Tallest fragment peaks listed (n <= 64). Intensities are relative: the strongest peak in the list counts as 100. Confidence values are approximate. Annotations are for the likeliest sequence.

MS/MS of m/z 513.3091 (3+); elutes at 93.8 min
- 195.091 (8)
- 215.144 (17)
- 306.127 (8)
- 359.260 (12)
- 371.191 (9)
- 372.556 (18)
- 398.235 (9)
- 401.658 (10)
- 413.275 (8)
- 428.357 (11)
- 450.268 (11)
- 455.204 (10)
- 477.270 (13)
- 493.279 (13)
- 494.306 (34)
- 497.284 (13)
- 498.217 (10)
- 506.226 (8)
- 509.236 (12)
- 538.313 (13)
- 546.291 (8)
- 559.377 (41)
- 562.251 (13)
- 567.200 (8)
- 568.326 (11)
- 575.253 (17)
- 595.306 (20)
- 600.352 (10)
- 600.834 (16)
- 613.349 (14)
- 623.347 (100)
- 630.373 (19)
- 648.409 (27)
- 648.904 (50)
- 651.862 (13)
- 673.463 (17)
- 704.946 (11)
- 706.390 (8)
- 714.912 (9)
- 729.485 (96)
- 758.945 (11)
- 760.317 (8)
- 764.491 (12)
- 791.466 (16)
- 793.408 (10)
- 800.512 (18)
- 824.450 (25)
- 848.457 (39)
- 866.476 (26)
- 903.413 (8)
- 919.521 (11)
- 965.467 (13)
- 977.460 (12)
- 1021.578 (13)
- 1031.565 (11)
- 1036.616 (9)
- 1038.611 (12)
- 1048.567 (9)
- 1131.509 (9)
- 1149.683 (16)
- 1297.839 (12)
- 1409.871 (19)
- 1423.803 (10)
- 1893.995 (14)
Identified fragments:
623.347 → b5-H2O
729.485 → y7
559.377 → y5
848.457 → b8-H2O
494.306 → b4-H2O
648.409 → y12^2
866.476 → b8
800.512 → y8
359.260 → y3
704.946 → y13^2
1048.567 → b10-H2O
413.275 → LSLV internal
Best hit: ELLREPAGLSLVLK 99%
Elemental formula: C70H124N18O20
Monoisotopic mass: 1536.9239 Da
Precursor error: -12.0 ppm
From protein: Connector enhancer of kinase suppressor of ras 1 (CNKSR1, Q969H4)
Position in protein: 269-282
Taxon: Homo sapiens

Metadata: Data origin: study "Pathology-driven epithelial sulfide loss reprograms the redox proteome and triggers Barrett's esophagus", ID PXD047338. organism=Homo sapiens. Sample details: material: esophageal biopsy. The digesting enzyme was trypsin. MS/MS acquired on timsTOF Pro 2.